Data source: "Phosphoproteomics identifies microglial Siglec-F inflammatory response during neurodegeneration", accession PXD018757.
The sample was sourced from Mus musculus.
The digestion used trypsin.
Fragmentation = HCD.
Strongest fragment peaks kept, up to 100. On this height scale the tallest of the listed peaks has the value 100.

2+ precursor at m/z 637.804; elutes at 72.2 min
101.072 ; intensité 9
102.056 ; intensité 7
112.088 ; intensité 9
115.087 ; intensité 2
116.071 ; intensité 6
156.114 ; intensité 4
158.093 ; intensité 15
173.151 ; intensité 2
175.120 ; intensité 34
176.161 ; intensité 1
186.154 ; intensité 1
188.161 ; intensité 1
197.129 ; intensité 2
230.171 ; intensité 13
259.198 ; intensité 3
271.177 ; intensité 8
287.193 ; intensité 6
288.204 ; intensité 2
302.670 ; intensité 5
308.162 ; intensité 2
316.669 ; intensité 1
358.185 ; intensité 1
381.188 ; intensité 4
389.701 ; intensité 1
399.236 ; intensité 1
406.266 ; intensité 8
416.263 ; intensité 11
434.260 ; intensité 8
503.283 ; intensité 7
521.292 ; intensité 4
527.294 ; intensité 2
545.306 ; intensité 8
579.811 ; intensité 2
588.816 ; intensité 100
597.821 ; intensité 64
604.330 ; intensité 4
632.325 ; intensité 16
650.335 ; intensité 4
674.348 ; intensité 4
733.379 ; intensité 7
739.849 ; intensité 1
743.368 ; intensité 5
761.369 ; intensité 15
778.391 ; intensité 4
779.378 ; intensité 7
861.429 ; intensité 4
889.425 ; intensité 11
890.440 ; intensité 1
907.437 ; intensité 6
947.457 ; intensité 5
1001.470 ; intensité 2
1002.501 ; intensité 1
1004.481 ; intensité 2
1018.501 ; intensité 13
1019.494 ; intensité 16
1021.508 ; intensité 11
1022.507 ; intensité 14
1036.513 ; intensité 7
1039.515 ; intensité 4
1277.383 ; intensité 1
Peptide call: [TMT6plex]-GFS[Phospho]EEQLR [firm]
Modified residues: a TMT 6/10/11-plex tag on the N-terminus and phosphorylation on S3 | Share of listed intensity explained: 58% | Backbone bonds with an ion: 7 of 7 | From protein: Transgelin-3 (Tagln3, Q9R1Q8) | Protein positions: 161-168 | Taxon: Mus musculus | Measured neutral mass: 1273.593 Da | Order taken from the database: none
Peaks accounted for: 101.072 Imm-Q, 102.056 Imm-E, 112.088 Imm-R-NH3, 158.093 y1-NH3, 175.120 y1, 230.171 intact tag, 259.198 a1, 271.177 y2-NH3, 287.193 b1, 288.204 y2, 399.236 y3-NH3, 406.266 a2, 416.263 y3, 434.260 b2, 503.283 b3-H3PO4, 527.294 y4-H2O, 545.306 y4, 588.816 precursor-H3PO4²⁺, 632.325 b4-H3PO4, 674.348 y5, 743.368 y6-H3PO4, 761.369 b5-H3PO4, 889.425 b6-H3PO4, 890.440 y7-H3PO4